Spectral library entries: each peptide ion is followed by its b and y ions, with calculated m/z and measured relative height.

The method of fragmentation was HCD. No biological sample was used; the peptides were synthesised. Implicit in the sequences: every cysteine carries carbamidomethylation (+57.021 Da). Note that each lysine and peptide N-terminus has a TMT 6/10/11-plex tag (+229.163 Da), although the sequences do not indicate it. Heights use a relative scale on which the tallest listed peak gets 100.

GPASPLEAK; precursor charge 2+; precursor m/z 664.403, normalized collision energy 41
287.192[82] "b_1",
376.276[69] "y_1",
384.244[17] "b_2",
393.750[4] "y_5++",
437.266[3] "y_6++",
447.313[87] "y_2",
455.282[66] "b_3",
542.314[92] "b_4",
576.355[46] "y_3",
639.366[5] "b_5",
689.440[14] "y_4",
752.450[28] "b_6",
786.492[100] "y_5",
873.524[27] "y_6",
881.493[43] "b_7",
944.561[7] "y_7",
952.530[12] "b_8",
1041.614[18] "y_8"

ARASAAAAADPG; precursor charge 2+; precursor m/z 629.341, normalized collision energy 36
173.092[30] "y_2",
288.119[5] "y_3",
379.230[1] "b_6++",
414.748[6] "b_7++",
450.267[14] "b_8++",
485.785[9] "b_9++",
543.299[100] "b_10++",
757.452[1] "b_6",
828.489[2] "b_7",
899.526[4] "b_8",
970.563[4] "b_9",
1085.590[20] "b_10"

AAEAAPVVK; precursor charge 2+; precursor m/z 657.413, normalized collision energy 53
301.207[83] "b_1",
372.244[56] "b_2",
376.276[38] "y_1",
475.344[20] "y_2",
501.287[100] "b_3",
572.324[50] "b_4",
574.413[3] "y_3",
643.361[17] "b_5",
671.465[8] "y_4",
740.414[2] "b_6",
742.502[2] "y_5"

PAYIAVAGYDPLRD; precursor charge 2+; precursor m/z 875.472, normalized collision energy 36
290.146[2] "y_2",
398.260[15] "b_2",
500.283[100] "y_4",
561.323[20] "b_3",
674.407[14] "b_4",
745.445[18] "b_5",
808.954[3] "b_13++",
835.394[2] "y_7",
844.513[11] "b_6",
906.432[3] "y_8",
915.550[6] "b_7",
972.572[3] "b_8",
1005.500[2] "y_9",
1076.537[4] "y_10",
1135.635[2] "b_9",
1189.621[3] "y_11",
1250.662[17] "b_10",
1352.684[3] "y_12",
1423.722[1] "y_13"

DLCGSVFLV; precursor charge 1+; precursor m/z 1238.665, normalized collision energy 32
345.197[39] "b_1",
458.281[26] "b_2",
618.312[35] "b_3",
675.333[28] "b_4",
762.365[100] "b_5",
861.434[89] "b_6",
1008.502[80] "b_7",
1121.586[41] "b_8"

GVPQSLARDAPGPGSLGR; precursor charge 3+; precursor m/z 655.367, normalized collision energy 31
175.119[22] "y_1",
232.140[4] "y_2",
287.192[8] "b_1",
293.669[4] "y_6++",
345.224[2] "y_3",
370.706[13] "y_8++",
386.260[42] "b_2",
519.817[18] "b_8++",
577.330[100] "b_9++",
586.331[8] "y_6",
611.371[9] "b_4",
612.849[28] "b_10++",
633.849[3] "y_13++",
643.352[14] "y_7",
661.375[6] "b_11++",
677.365[4] "y_14++",
689.886[28] "b_12++",
698.403[15] "b_5",
740.405[49] "y_8",
766.923[13] "b_14++",
789.921[71] "y_16++",
810.439[33] "b_15++",
811.442[74] "y_9",
839.455[10] "y_17++",
866.981[17] "b_16++",
882.525[5] "b_7",
895.492[33] "b_17++",
926.469[15] "y_10"

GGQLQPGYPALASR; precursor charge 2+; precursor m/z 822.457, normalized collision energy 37
175.119[33] "y_1",
262.151[8] "y_2",
287.192[15] "b_1",
333.188[10] "y_3",
344.213[19] "b_2",
446.272[7] "y_4",
472.272[78] "b_3",
517.309[3] "y_5",
585.356[55] "b_4",
614.362[32] "y_6",
713.414[100] "b_5",
777.425[5] "y_7",
810.467[2] "b_6",
834.447[8] "y_8",
867.489[18] "b_7",
931.500[76] "y_9",
1030.552[19] "b_8",
1059.558[13] "y_10",
1172.642[11] "y_11",
1198.642[4] "b_10",
1300.701[2] "y_12",
1311.726[1] "b_11",
1357.722[5] "y_13"

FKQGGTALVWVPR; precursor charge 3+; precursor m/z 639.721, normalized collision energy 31
175.119[19] "y_1",
272.172[24] "y_2",
367.752[13] "b_2++",
371.240[7] "y_3",
377.239[7] "b_1",
431.781[18] "b_3++",
460.292[12] "b_4++",
488.803[12] "b_5++",
539.326[22] "b_6++",
557.319[19] "y_4",
574.845[34] "b_7++",
631.387[59] "b_8++",
656.388[16] "y_5",
680.921[100] "b_9++",
769.472[10] "y_6",
770.962[21] "y_12++",
773.961[44] "b_10++",
823.495[31] "b_11++",
840.509[12] "y_7",
872.022[6] "b_12++",
941.557[4] "y_8",
998.578[6] "y_9",
1055.600[12] "y_10",
1183.658[7] "y_11",
1261.767[1] "b_8",
1360.835[3] "b_9"

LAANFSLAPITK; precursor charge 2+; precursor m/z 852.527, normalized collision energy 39
343.254[64] "b_1",
376.276[43] "y_1",
414.291[57] "b_2",
477.323[49] "y_2",
485.328[34] "b_3",
590.407[4] "y_3",
599.371[39] "b_4",
687.460[100] "y_4",
746.440[20] "b_5",
758.497[29] "y_5",
833.472[33] "b_6",
871.581[8] "y_6",
946.556[23] "b_7",
958.613[11] "y_7",
1017.593[29] "b_8",
1105.682[5] "y_8",
1219.725[5] "y_9",
1227.730[2] "b_10",
1290.762[4] "y_10",
1328.778[1] "b_11",
1361.799[4] "y_11"

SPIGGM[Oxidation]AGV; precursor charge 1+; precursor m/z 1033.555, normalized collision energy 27
317.202[49] "b_1",
393.180[1] "y_4",
414.255[1] "b_2",
450.202[1] "y_5",
507.223[4] "y_6",
527.339[57] "b_3",
584.361[25] "b_4",
620.307[1] "y_7",
641.382[18] "b_5",
717.360[100] "y_8",
788.417[26] "b_6",
859.455[28] "b_7",
916.476[13] "b_8"